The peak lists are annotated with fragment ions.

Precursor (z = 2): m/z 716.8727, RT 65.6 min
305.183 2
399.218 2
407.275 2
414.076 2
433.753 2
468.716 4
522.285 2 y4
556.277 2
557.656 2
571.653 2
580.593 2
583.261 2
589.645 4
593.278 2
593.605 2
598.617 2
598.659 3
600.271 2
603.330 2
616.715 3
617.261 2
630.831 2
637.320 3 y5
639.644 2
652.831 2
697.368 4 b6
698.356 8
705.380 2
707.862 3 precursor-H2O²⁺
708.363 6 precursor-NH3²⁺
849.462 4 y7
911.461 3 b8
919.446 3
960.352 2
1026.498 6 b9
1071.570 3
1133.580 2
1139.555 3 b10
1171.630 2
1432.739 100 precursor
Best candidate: RSPNELVDDLFK [99%]
Elemental formula: C63H101N17O21; Monoisotopic mass: 1431.7358 Da; Intensity explained: 65%; Backbone bonds with an ion: 6 of 11; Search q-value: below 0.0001; Source protein: NSFL1 cofactor p47 (NSFL1C, Q3SZC4); Location: 113-124; Taxon: Bos taurus

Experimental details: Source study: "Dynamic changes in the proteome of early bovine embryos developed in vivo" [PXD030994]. The sample material stems from Bos taurus. Cleavage enzyme: trypsin. Data were collected on timsTOF Pro.